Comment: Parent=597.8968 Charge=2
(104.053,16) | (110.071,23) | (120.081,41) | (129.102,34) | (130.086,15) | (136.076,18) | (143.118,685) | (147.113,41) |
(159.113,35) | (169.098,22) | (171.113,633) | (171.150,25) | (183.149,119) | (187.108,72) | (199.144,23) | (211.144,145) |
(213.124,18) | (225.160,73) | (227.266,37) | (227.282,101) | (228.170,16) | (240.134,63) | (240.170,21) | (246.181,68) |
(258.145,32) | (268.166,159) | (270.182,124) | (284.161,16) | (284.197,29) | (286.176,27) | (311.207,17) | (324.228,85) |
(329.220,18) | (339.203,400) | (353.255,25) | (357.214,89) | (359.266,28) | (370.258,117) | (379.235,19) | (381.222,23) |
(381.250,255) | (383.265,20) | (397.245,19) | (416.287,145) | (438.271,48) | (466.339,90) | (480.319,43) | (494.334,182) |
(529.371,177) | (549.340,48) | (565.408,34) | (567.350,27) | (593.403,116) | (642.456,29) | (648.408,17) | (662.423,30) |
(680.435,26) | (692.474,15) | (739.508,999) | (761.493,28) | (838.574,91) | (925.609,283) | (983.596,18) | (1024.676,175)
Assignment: AVVSVPIIGIVK (0.99)
PTMs: none
Molecular formula: C57H103N13O14
Calculated mass: 1193.7747 Da
Mass error: +3.6 ppm
Matched intensity: 87%
Fragment assignments: y1 = 147.11, y2 = 246.18, y3 = 359.27, y4 = 416.29, y5 = 529.37, y6 = 642.46, y7 = 739.51, y7^2 = 370.26, y8 = 838.57, y9 = 925.61, y10 = 1024.68, b2 = 171.11, b3 = 270.18, b4 = 357.21, y1-18 = 129.10, y1-17 = 130.09, y2-18 = 228.17, b4-18 = 339.20, b5-18 = 438.27, b7-18 = 648.41, b8-18 = 761.49, a2 = 143.12, a4 = 329.22, internal VS-28 = 159.11, internal VS-18 = 169.10, internal VV-28 = 171.15, internal PI-28 = 183.15, internal VS = 187.11, internal VV = 199.14, internal PI = 211.14, internal VVS-18 = 268.17, internal SVP = 284.16, internal IIG = 284.20, internal VVS = 286.18, internal PII = 324.23, internal PIIG = 381.25, internal IGIV = 383.27, internal SVPI = 397.25, internal PIIGI = 494.33, internal PIIGIV = 593.40

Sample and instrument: The protease used was trypsin. How were the ions fragmented? By HCD.